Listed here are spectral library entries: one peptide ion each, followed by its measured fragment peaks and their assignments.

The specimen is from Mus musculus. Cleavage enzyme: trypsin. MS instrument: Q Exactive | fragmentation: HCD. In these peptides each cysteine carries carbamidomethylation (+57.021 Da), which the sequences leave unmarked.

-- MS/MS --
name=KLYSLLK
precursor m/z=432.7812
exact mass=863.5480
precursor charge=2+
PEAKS
110.07 ... 18
111.12 ... 6
115.09 ... 23
120.08 ... 45
129.07 ... 4
129.10 ... 100 (y1-H2O)
130.07 ... 5
130.09 ... 37 (y1-NH3)
132.08 ... 4
133.09 ... 21
136.08 ... 23 (imm Y)
141.07 ... 3
141.10 ... 10
143.08 ... 14
143.12 ... 18
147.11 ... 47 (y1)
157.13 ... 47
158.09 ... 5
159.09 ... 10
159.11 ... 4
170.06 ... 3
171.11 ... 4
173.13 ... 5
175.12 ... 33
177.10 ... 55
185.13 ... 14
185.16 ... 19
189.09 ... 4
197.13 ... 5
197.16 ... 19
199.18 ... 6
201.12 ... 7
202.08 ... 3
205.10 ... 31
208.95 ... 14
210.95 ... 22
213.16 ... 6
215.14 ... 7
217.13 ... 8
225.16 ... 6 (b2-NH3)
231.11 ... 9
234.15 ... 3
235.12 ... 5
242.15 ... 3
242.19 ... 9 (b2)
243.13 ... 4
248.03 ... 4
259.14 ... 10
260.20 ... 17 (y2)
272.17 ... 6
275.21 ... 5
276.17 ... 4
290.15 ... 5
297.16 ... 4
304.16 ... 13
314.21 ... 3
315.17 ... 10
322.19 ... 5
346.18 ... 19
347.23 ... 4
348.16 ... 31
351.21 ... 3
364.19 ... 13
373.28 ... 5 (y3)
377.22 ... 10
381.22 ... 4
386.24 ... 7
387.24 ... 4 (b3-H2O)
411.17 ... 4
414.23 ... 5
415.25 ... 6
424.27 ... 18 (precursor-NH3++)
430.24 ... 4
448.25 ... 48
451.20 ... 10
459.26 ... 8
460.31 ... 6 (y4)
475.26 ... 3 (b4-NH3)
476.25 ... 9
477.27 ... 7
492.29 ... 17
561.25 ... 3
561.34 ... 50
589.35 ... 4
598.26 ... 22
605.37 ... 8 (b5)
607.32 ... 10
623.38 ... 30 (y5)
624.38 ... 6
651.35 ... 4
660.40 ... 24
678.44 ... 4
679.44 ... 10
680.33 ... 26
690.45 ... 3
695.32 ... 10
718.45 ... 4 (b6)
722.35 ... 24
736.46 ... 31 (y6)
793.38 ... 5
Estimated probability: 99%

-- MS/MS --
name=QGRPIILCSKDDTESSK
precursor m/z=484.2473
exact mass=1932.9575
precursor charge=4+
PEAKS
101.07 ... 5 (a1)
102.06 ... 5 (imm E)
110.07 ... 14
116.07 ... 6
120.08 ... 13
127.09 ... 4
129.10 ... 100 (y1-H2O)
130.09 ... 21 (y1-NH3)
131.12 ... 7
133.04 ... 9 (imm C(cam))
136.08 ... 6
141.10 ... 4
143.08 ... 6
147.11 ... 29 (y1)
157.10 ... 7
157.13 ... 5
161.09 ... 16 (y3++)
169.13 ... 7
171.08 ... 12
171.11 ... 4
175.12 ... 10
183.15 ... 7
189.09 ... 12
191.12 ... 5
199.18 ... 6
201.12 ... 14
211.14 ... 6
212.10 ... 7
213.15 ... 4
216.13 ... 7 (y2-H2O)
221.13 ... 18
226.12 ... 7
229.12 ... 8
233.16 ... 5
234.14 ... 10 (y2)
240.13 ... 7
242.11 ... 9
244.13 ... 5
249.12 ... 6
251.15 ... 5
254.15 ... 19
272.17 ... 9
275.21 ... 15
275.67 ... 6
304.17 ... 5
310.21 ... 5
321.18 ... 12 (y3)
325.16 ... 9 (b3-NH3)
329.19 ... 4
436.25 ... 7
453.28 ... 22
461.27 ... 8
473.72 ... 4
474.22 ... 5
474.73 ... 4
475.24 ... 10
475.74 ... 6
479.74 ... 18 (precursor-H2O++++)
479.99 ... 16 (precursor-NH3++++)
490.28 ... 5
498.72 ... 4 (y9++)
499.29 ... 15
505.28 ... 12
507.30 ... 11
523.90 ... 6
535.30 ... 32 (b5-NH3)
540.29 ... 4
550.33 ... 6
551.27 ... 7 (y5)
552.32 ... 6 (b5)
560.34 ... 4
578.74 ... 26 (y10++)
602.64 ... 6 (y16+++)
603.30 ... 4
606.32 ... 5
607.34 ... 9
608.34 ... 7
611.37 ... 8
611.86 ... 6
617.36 ... 24
620.39 ... 6
635.29 ... 16 (y11++)
636.30 ... 4
639.65 ... 5
639.98 ... 8
645.35 ... 5
647.88 ... 10
648.38 ... 27 (b6-NH3)
665.41 ... 4 (b6)
707.37 ... 9
716.42 ... 9
717.40 ... 4
720.36 ... 15
734.41 ... 7
761.46 ... 4 (b7-NH3)
778.41 ... 13
781.31 ... 12 (y7)
803.45 ... 5
900.51 ... 6
996.45 ... 9 (y9)
Estimated probability: 99%

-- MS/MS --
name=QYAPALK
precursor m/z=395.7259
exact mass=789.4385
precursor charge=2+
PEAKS
101.07 ... 8 (a1)
102.06 ... 4
107.05 ... 4
110.07 ... 34
112.09 ... 3
115.09 ... 3
119.05 ... 5
120.08 ... 13
129.10 ... 56 (y1-H2O)
130.09 ... 49 (y1-NH3)
136.08 ... 75 (imm Y)
141.10 ... 12 (internal AP-CO)
143.12 ... 8
147.11 ... 67 (y1)
153.07 ... 2
157.11 ... 4
157.13 ... 7 (internal AL-CO)
158.09 ... 4
159.09 ... 2
159.11 ... 6
169.10 ... 39 (internal AP)
170.06 ... 3
171.11 ... 2
172.12 ... 2
175.12 ... 16
183.11 ... 2
185.13 ... 3 (internal AL)
185.16 ... 10
199.18 ... 4
201.12 ... 2
202.09 ... 7
214.65 ... 37 (y4++)
216.13 ... 4
217.08 ... 4
217.14 ... 8
219.11 ... 5
219.15 ... 5
221.96 ... 7
234.14 ... 16
235.11 ... 2 (internal YA)
240.13 ... 12 (internal APA)
242.19 ... 10 (y2-H2O)
246.12 ... 23
247.11 ... 76
248.16 ... 3
250.17 ... 9 (y5++)
260.20 ... 43 (y2)
264.13 ... 14 (a2)
274.12 ... 21 (b2-H2O)
275.10 ... 17 (b2-NH3)
276.18 ... 6
276.64 ... 3
278.02 ... 4
282.18 ... 25 (internal PAL)
285.04 ... 5
292.13 ... 2 (b2)
294.16 ... 11
300.19 ... 5
304.18 ... 14
313.03 ... 5
318.14 ... 4
322.19 ... 7
323.03 ... 8
325.22 ... 8
331.23 ... 23 (y3)
345.15 ... 32 (b3-H2O)
346.14 ... 4 (b3-NH3)
353.22 ... 8 (internal APAL)
363.17 ... 2 (b3)
386.72 ... 63 (precursor-H2O++)
390.20 ... 3
410.28 ... 2 (y4-H2O)
415.19 ... 11
428.29 ... 100 (y4)
430.26 ... 5
433.22 ... 3
442.21 ... 5 (b4-H2O)
443.20 ... 5 (b4-NH3)
450.25 ... 14
458.25 ... 30
481.31 ... 6
485.25 ... 9
486.23 ... 14
499.32 ... 49 (y5)
501.26 ... 3
513.25 ... 59 (b5-H2O)
513.32 ... 3
541.34 ... 2
544.32 ... 4
547.31 ... 3
565.25 ... 9
571.32 ... 12
577.32 ... 5
587.31 ... 9
593.32 ... 4
598.33 ... 8
599.32 ... 13
626.33 ... 11 (b6-H2O)
662.39 ... 7 (y6)
676.39 ... 2
Estimated probability: 99%

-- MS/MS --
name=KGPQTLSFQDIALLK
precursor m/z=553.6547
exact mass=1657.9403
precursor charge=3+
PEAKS
101.07 ... 4 (imm Q)
110.07 ... 5
120.08 ... 100 (imm F)
129.10 ... 16 (y1-H2O)
130.06 ... 3
130.09 ... 6 (y1-NH3)
136.08 ... 11
147.11 ... 15 (y1)
155.12 ... 3
157.13 ... 3
159.09 ... 4
165.10 ... 4
169.13 ... 6
173.13 ... 14
175.12 ... 6
177.10 ... 3
185.13 ... 5
185.16 ... 3
187.14 ... 4 (y3++)
197.13 ... 3
199.18 ... 8
201.12 ... 15
207.11 ... 8
215.14 ... 3
225.10 ... 4
226.12 ... 3
227.18 ... 6
229.12 ... 4
233.16 ... 35
235.11 ... 4
244.09 ... 4
247.64 ... 3 (b5-H2O++)
251.13 ... 4
260.20 ... 11 (y2)
261.16 ... 22
265.10 ... 3
265.14 ... 16
267.12 ... 12
276.13 ... 3
276.16 ... 2
280.16 ... 5
290.18 ... 3
296.65 ... 3
300.15 ... 10 (internal DIA)
309.17 ... 6
311.15 ... 2
343.23 ... 3
347.17 ... 5
356.70 ... 4 (b7++)
361.18 ... 3
373.28 ... 7 (y3)
374.24 ... 6
384.19 ... 3 (internal GPQT)
389.71 ... 4
391.74 ... 4 (y7-H2O++)
392.24 ... 3 (y7-NH3++)
407.14 ... 2
407.23 ... 4
411.19 ... 5
411.24 ... 4 (b4)
413.24 ... 6 (internal DIAL)
423.22 ... 2
444.32 ... 14 (y4)
469.26 ... 11
494.27 ... 7 (b9++)
508.25 ... 6
512.28 ... 8 (b5)
513.29 ... 3
522.30 ... 3
523.29 ... 3
541.30 ... 3
555.31 ... 9
557.40 ... 8 (y5)
582.34 ... 8
588.32 ... 8
619.31 ... 27
625.36 ... 7 (b6)
631.84 ... 3
653.37 ... 21
668.39 ... 4
672.43 ... 19 (y6)
675.32 ... 3
693.33 ... 4
694.40 ... 10 (b7-H2O)
712.40 ... 15 (b7)
713.39 ... 5
729.90 ... 8
732.40 ... 9
766.46 ... 3
773.41 ... 3
781.48 ... 4
783.46 ... 11 (y7-NH3)
800.49 ... 11 (y7)
801.48 ... 4
841.46 ... 3 (b8-H2O)
845.48 ... 7
859.46 ... 4 (b8)
877.45 ... 3
1034.59 ... 3 (y9)
1038.56 ... 7
Estimated probability: 99%